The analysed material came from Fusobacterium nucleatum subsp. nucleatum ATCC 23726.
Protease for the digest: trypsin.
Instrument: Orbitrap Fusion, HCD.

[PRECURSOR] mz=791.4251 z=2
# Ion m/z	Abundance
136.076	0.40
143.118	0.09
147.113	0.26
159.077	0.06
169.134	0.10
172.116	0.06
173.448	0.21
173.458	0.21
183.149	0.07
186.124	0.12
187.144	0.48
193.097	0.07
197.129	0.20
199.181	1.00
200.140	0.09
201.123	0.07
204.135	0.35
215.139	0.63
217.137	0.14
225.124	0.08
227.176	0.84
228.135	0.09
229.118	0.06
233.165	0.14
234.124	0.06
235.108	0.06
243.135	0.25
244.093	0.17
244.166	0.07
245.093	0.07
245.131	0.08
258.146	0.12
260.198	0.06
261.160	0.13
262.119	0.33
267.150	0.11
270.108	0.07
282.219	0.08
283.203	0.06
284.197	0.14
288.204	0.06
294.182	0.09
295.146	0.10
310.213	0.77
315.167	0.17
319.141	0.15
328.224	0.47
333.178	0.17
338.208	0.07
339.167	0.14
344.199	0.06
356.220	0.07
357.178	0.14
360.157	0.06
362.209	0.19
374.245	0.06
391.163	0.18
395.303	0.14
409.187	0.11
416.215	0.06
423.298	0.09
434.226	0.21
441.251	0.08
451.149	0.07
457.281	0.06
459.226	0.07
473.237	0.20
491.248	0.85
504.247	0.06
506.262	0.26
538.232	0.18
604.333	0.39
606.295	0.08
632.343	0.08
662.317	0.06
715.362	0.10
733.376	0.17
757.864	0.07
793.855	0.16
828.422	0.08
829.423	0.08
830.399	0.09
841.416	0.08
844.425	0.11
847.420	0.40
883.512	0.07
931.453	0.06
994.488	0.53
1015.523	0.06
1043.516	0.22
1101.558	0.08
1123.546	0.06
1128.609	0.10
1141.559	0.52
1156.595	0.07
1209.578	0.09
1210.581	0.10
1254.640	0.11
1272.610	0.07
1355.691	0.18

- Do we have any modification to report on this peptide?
  Nope.

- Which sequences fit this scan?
  ILTLFFNEIGTEGK (0.90)

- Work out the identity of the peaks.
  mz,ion
147.113,y(1)
204.135,y(2)
333.178,y(3)
434.226,y(4)
491.248,y(5)
604.333,y(6)
733.376,y(7)
847.420,y(8)
994.488,y(9)
1141.559,y(10)
1254.640,y(11)
1355.691,y(12)
227.176,b(2)
328.224,b(3)
186.124,y(2)-18
315.167,y(3)-18
416.215,y(4)-18
473.237,y(5)-18
715.362,y(7)-18
830.399,y(8)-17
1123.546,y(10)-18
310.213,b(3)-18
423.298,b(4)-18
199.181,a(2)
159.077,internal-GT
187.144,internal-LT-28
197.129,internal-LT-18
215.139,internal-LT
225.124,internal-EI-18
233.165,internal-LF-28
234.124,internal-FN-28
243.135,internal-EI
244.093,internal-NE
261.160,internal-LF
262.119,internal-FN
267.150,internal-FF-28
295.146,internal-FF
339.167,internal-NEI-18
344.199,internal-TLF-18
357.178,internal-NEI
362.209,internal-TLF
391.163,internal-FNE
409.187,internal-FFN
504.247,internal-FNEI
538.232,internal-FFNE

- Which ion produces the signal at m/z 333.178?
  m/z 333.178: y(3), the last 3 residues (EGK), charge 1+.

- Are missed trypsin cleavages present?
  Zero.

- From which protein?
  NAD dependent epimerase/dehydratase family protein (HMPREF0397_1015, D5RCT0), residues 235 to 248.

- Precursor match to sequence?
  Referenced to the computed m/z of 791.4298, the error is -5.9 ppm.